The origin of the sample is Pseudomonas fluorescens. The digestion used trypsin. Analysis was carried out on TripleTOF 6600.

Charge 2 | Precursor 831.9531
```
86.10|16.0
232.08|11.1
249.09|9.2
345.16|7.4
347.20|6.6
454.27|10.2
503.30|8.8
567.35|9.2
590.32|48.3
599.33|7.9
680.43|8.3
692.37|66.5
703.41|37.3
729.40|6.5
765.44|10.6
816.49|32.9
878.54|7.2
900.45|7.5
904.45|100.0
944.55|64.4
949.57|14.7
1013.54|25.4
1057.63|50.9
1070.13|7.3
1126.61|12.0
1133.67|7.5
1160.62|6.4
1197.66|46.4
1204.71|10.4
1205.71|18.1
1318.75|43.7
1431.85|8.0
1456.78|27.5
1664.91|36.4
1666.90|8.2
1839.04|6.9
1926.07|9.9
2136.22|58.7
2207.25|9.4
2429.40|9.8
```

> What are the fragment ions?
86.10: L/I immonium | 232.08: b2 | 345.16: b3 | 347.20: y3 | 503.30: y5 | 590.32: y6 | 703.41: y7 | 816.49: y8 | 944.55: y9 | 1057.63: y10 | 1160.62: b10 | 1204.71: y11 | 1318.75: y12 | 1431.85: y13

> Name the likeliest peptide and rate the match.
C[Carbamidomethyl]ALNFLQLLSGVATR (0.99)

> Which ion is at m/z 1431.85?
The m/z 1431.85 peak is y13, meaning the last 13 residues (LNFLQLLSGVATR), charge 1+.

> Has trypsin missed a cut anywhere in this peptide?
No, none.

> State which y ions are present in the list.
y3, y5, y6, y7, y8, y9, y10, y11, y12 and y13.